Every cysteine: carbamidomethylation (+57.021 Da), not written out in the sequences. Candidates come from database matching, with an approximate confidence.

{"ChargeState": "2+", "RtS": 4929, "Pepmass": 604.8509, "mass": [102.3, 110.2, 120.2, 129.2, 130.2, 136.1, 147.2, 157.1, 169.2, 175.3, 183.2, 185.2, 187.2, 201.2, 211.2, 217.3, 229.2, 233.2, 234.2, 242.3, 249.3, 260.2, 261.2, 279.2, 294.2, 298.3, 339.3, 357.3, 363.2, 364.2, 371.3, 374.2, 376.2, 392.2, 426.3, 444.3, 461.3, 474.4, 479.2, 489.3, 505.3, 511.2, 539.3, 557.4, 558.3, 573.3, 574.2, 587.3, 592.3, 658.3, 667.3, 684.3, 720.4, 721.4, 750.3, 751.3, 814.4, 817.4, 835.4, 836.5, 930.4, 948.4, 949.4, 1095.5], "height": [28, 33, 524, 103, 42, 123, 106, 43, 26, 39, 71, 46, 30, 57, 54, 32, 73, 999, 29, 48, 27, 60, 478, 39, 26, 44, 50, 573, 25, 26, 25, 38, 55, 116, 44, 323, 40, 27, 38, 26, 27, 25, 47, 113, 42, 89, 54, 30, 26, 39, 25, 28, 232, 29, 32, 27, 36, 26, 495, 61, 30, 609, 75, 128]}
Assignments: y1 +K = 147.2 | y2 +L = 260.2 | y3 +P = 357.3 | y4 +S = 444.3 | y5 +L = 557.4 | y5++ = 279.2 | y6 +Y = 720.4 | y7 +D = 835.4 | y8 +I = 948.4 | y9 +F = 1095.5 | b2 +LF = 261.2 | b3 +I = 374.2 | b4 +D = 489.3 | y1-H2O = 129.2 | y2-H2O = 242.3 | y3-H2O = 339.3 | y4-H2O = 426.3 | y7-H2O = 817.4 | y8-H2O = 930.4 | a2 = 233.2 | a4 = 461.3 | immonium F = 120.2 | immonium Y = 136.1 | y5 isotope = 558.3 | y6 isotope = 721.4 | y7 isotope = 836.5
Peptide call: LFIDYLSPLK
Probability: 99%
Alternative assignments: n/a
Modifications: none
Calculated monoisotopic mass: 1207.6853 Da
Error: +1.6 ppm
Matched intensity: 77%
Bonds covered: 9 of 9
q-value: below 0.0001
Precursor neutral mass: 1207.687 Da
Residues the ladder does not order: none

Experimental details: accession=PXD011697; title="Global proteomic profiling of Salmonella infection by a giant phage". Biological source: Salmonella phage SPN3US. Conditions of this sample: material: cells; medium: M9CA medium with glucose. Digestion enzyme: trypsin. The instrument in this experiment was Orbitrap Fusion Lumos. Fragment m/z values are accurate only to about 0.5.